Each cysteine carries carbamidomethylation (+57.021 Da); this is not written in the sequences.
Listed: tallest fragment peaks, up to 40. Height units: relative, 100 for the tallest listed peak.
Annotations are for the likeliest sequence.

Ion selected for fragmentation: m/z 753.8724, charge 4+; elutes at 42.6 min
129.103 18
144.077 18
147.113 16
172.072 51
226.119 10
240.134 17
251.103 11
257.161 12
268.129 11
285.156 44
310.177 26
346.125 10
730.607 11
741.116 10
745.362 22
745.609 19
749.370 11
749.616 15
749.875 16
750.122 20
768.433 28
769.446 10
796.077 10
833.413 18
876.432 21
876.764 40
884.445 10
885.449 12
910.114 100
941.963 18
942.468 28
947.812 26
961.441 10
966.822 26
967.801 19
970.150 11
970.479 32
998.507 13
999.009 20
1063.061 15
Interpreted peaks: 144.077 a2, 172.072 b2, 257.161 a3, 268.129 b3-NH3, 285.156 b3, 346.125 int. TED, 749.370 prec-H2O⁴⁺, 749.616 prec-NH3⁴⁺, 833.413 y21³⁺, 876.432 y22³⁺, 876.764 y22³⁺ M+1, 884.445 y15²⁺, 910.114 y23³⁺, 941.963 y16²⁺, 942.468 y16²⁺ M+1, 947.812 y24³⁺, 966.822 y25³⁺, 998.507 y17²⁺, 999.009 y17²⁺ M+1
Proposed peptides:
#1 NGLTEDMQKLDSLCLHQKLDSQEPGR 0.90
PTMs: only the fixed ones
Precursor mass error: +5.4 ppm
Matched intensity: 59%
Bond coverage: 8 of 25
Species: Homo sapiens
Observed mass: 3011.460 Da

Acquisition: Biological source: Homo sapiens. Cleavage enzyme: trypsin. Fragment ions were generated by HCD.